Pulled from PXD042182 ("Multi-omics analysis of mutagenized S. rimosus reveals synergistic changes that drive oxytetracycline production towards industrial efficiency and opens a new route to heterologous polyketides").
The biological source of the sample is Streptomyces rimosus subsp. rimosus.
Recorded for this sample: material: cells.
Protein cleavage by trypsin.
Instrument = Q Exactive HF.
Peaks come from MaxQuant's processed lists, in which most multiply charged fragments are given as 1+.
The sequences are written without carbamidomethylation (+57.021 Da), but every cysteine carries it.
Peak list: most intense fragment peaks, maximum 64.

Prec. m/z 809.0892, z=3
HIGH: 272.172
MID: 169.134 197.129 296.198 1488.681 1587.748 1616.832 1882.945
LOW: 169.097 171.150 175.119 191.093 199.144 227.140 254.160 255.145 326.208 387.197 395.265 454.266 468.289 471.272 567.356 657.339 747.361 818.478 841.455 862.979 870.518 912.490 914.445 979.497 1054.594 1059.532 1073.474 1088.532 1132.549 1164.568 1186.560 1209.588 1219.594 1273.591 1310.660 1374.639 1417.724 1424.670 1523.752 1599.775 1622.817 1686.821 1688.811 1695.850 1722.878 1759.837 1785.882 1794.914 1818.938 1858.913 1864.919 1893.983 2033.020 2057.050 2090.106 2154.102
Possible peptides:
1. TGLPVVVNTSLNTAGRPM[+15.9949]VDDPR (confidence 90%)
Modified residues: oxidation on M18; Calculated monoisotopic mass: 2424.2431 Da; Precursor mass error: +1.1 ppm; Matched intensity: 58%; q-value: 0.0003; Source protein: Decarbamoylnovobiocin carbamoyltransferase (novN, A0ABY3YVV6); Location: 496-518; Species: Streptomyces rimosus; Precursor neutral mass: 2424.246 Da
Ions assigned: y2+ = 272.172; internal PVV = 296.198; internal PV = 197.129; internal PV-CO = 169.134; y1+ = 175.119; b21+ = 2154.102; y17+ = 1858.913; y16+ = 1759.837; y20-CH4SO+ = 2090.106; y18++ = 979.497; b5+ = 468.289; y17-CH4SO+ = 1794.914; y18-CH4SO+ = 1893.983; internal PVVV = 395.265; y2-NH3+ = 255.145; y16-CH4SO+ = 1695.850; internal VV-CO = 171.150; internal VV = 199.144; y19+ = 2057.050; y2-H2O+ = 254.160; b6+ = 567.356; y3+ = 387.197